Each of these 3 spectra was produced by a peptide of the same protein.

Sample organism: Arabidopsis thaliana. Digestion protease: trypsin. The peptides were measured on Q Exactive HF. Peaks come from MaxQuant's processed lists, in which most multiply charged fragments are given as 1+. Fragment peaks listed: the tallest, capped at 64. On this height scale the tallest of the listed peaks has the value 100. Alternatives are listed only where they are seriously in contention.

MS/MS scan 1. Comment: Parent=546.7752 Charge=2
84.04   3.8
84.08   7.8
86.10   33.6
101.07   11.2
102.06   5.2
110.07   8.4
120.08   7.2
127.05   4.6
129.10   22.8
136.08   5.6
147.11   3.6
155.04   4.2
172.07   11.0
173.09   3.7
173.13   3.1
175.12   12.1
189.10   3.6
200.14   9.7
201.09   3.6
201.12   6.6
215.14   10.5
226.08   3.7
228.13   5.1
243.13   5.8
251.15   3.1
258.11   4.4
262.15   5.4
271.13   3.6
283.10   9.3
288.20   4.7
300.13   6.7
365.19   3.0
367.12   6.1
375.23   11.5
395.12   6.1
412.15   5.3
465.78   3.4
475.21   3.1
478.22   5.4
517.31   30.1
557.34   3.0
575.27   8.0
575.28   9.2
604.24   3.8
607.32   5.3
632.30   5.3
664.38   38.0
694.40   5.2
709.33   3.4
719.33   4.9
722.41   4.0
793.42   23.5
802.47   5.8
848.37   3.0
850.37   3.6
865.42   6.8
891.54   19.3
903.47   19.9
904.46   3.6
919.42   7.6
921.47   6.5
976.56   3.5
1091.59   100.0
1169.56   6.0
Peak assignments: 175.12 [y1+ +R], 288.20 [y2+ +I], 375.23 [y3+ +S], 517.31 [y5+ +AA], 664.38 [y6+ +F], 793.42 [y7+ +E], 921.47 [y8+ +Q], 172.07 [b2+ +GN], 300.13 [b3+ +Q], 903.47 [y8-H2O+], 904.46 [y8-NH3+], 155.04 [b2-NH3+], 283.10 [b3-NH3+], 412.15 [b4-NH3+], 84.04 [immonium E-H2O], 86.10 [immonium L/I], 101.07 [immonium Q], 102.06 [immonium E], 120.08 [immonium F]
Shortlist:
1. GNQEFAASIR (confident)

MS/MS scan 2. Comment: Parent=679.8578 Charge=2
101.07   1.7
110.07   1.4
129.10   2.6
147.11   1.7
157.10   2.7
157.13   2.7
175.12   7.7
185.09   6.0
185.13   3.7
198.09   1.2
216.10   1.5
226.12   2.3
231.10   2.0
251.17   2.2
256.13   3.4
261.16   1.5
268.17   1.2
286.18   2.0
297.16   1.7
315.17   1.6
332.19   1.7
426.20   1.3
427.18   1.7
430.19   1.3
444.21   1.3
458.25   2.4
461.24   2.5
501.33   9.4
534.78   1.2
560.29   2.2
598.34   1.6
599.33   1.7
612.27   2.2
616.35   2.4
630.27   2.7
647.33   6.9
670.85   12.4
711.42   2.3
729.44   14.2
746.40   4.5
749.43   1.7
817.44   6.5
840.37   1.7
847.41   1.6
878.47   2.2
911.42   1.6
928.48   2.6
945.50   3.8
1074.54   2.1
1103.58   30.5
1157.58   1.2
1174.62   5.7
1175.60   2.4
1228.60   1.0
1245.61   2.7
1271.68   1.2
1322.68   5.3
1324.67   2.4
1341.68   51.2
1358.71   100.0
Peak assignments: 175.12 [y1+ +R], 749.43 [y6+], 878.47 [y7+ +E], 1103.58 [y9+ +PQ], 1174.62 [y10+ +A], 1271.68 [y11+ +P], 185.09 [b2+ +SP], 256.13 [b3+ +A], 157.10 [a2+], 670.85 [prec-H2O++], 1358.71 [prec+], 297.16 [internal APQ], 426.20 [internal APQE], 101.07 [immonium Q]
Shortlist:
1. SPAPQEGFEIKR (fairly confident)

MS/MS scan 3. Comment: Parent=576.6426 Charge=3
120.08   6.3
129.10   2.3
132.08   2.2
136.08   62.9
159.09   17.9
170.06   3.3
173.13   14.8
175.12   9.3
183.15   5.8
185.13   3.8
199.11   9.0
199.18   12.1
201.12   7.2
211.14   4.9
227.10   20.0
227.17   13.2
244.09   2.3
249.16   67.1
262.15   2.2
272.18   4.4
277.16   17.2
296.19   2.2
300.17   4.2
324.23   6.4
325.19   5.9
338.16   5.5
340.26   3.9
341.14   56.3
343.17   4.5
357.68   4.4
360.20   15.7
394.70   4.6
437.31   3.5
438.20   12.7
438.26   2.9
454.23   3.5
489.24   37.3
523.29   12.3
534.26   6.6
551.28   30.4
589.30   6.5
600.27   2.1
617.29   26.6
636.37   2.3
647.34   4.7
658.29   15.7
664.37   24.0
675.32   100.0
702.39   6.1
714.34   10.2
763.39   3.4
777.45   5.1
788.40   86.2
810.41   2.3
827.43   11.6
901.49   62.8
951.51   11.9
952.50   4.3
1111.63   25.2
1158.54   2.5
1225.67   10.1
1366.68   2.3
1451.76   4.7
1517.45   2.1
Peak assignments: 175.12 [y1+ +R], 360.20 [y3+ +NA], 489.24 [y4+ +E], 675.32 [y5+ +W], 338.16 [y5++], 788.40 [y6+ +I], 394.70 [y6++], 901.49 [y7+ +I], 1111.63 [y9+ +PL], 1225.67 [y10+ +N], 1451.76 [y12+ +PE], 277.16 [b2+ +LY], 617.29 [b5+ +PEN], 714.34 [b6+ +P], 827.43 [b7+ +L], 343.17 [y3-NH3+], 658.29 [y5-NH3+], 600.27 [b5-NH3+], 810.41 [b7-NH3+], 249.16 [a2+], 183.15 [internal PL-CO], 199.11 [internal PE-CO], 199.18 [internal LI-CO], 211.14 [internal PL], 227.10 [internal PE], 227.17 [internal LI], 244.09 [internal EN], 272.18 [internal IW-CO], 300.17 [internal IW], 324.23 [internal PLI], 325.19 [internal NPL], 340.26 [internal LII], 341.14 [internal PEN], 437.31 [internal PLII], 438.20 [internal PENP], 454.23 [internal ENPL], 551.28 [internal PENPL], 664.37 [internal PENPLI], 136.08 [immonium Y], 159.09 [immonium W]
Shortlist:
1. LYPENPLIIWENAR (confident)

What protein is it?
SWI/SNF complex component SNF12 homolog (At5g14170, Q9FMT4).

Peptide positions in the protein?
LYPENPLIIWENAR (273-286), SPAPQEGFEIKR (287-298), GNQEFAASIR (300-309).

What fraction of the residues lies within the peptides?
36/534 residues (7%).